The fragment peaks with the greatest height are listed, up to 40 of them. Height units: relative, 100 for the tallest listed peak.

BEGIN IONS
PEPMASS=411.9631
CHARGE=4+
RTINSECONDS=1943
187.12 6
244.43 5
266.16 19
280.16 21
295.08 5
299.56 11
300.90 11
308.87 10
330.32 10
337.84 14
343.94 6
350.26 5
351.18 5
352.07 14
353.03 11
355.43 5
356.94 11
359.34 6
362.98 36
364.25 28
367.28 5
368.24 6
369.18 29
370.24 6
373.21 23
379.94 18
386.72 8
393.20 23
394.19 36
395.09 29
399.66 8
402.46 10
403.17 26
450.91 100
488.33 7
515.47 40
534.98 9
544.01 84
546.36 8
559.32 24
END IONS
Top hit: SREDAGEAAVLGADRK (confident)
Modified residues: none | Theoretical neutral mass: 1643.8227 Da | Precursor error: +0.4 ppm | Share of listed intensity explained: 52% | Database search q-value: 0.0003 | Source protein: LPXTG-motif cell wall anchor domain-containing protein (SAMN02745229_03947, A0A1M6FNZ2) | Residues: 42-57 | Observed mass: 1643.823 Da | Order not fixed by the main ion series: S1-E3, G12-K16
Assigned peaks: 546.36 y5; 330.32 y6++; 379.94 y7++; 450.91 y9++; 515.47 y10++; 544.01 y11++; 362.98 y11+++; 373.21 b3; 187.12 b3++; 488.33 b4; 559.32 b5; 280.16 b5++; 308.87 b6++

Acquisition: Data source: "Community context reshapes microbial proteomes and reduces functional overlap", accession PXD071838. Proteins were digested with trypsin. The fragmentation method was CID. MS2 resolution: low (0.5 m/z tolerance).